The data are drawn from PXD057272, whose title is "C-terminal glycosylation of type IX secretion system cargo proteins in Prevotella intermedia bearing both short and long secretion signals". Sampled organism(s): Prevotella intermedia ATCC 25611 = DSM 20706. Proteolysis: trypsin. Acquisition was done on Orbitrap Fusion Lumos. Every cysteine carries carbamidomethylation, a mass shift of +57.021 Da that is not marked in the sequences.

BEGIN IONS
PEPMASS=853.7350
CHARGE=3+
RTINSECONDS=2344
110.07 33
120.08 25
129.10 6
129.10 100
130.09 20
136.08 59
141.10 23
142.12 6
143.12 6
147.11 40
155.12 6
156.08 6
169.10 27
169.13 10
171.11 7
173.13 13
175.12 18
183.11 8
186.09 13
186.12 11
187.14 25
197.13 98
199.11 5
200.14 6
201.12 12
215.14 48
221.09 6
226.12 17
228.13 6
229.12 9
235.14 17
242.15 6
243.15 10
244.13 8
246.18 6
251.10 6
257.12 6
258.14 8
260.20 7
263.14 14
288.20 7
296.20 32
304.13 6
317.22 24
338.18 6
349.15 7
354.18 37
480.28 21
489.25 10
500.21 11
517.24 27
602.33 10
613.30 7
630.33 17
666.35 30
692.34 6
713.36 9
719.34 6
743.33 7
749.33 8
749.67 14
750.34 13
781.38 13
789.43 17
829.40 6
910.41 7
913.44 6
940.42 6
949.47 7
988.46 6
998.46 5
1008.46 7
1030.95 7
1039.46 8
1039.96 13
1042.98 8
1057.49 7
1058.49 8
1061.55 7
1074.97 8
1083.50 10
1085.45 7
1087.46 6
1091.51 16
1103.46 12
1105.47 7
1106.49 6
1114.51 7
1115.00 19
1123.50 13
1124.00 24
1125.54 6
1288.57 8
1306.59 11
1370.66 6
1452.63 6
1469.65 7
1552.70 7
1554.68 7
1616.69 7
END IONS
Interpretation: ITVPAGQYIMY(+79.97)GKFEDGEYGIK (90%)
Modified residues: phosphorylation on Y11 | Bonds covered: 14 of 21
Peak identities: 120.08 imm. F, 129.10 y1-H2O, 130.09 y1-NH3, 136.08 imm. Y, 147.11 y1, 187.14 a2, 197.13 b2-H2O, 215.14 b2, 226.12 internal PAG, 257.12 internal AGQ, 260.20 y2, 296.20 b3-H2O, 317.22 y3, 349.15 internal GQY, 354.18 internal PAGQ, 480.28 y4, 517.24 internal PAGQY, 613.30 y11-NH3++, 630.33 internal PAGQYI, 666.35 y6, 743.33 y12++, 749.33 y19+++, 749.67 y19+++ iso1, 781.38 y7, 910.41 y8, 1030.95 y17-NH3++, 1039.46 y17++, 1039.96 y17++ iso1, 1057.49 y9, 1058.49 y9 iso1, 1074.97 y18++, 1114.51 y19-H2O++, 1115.00 y19-NH3++, 1123.50 y19++, 1124.00 y19++ iso1, 1616.69 y13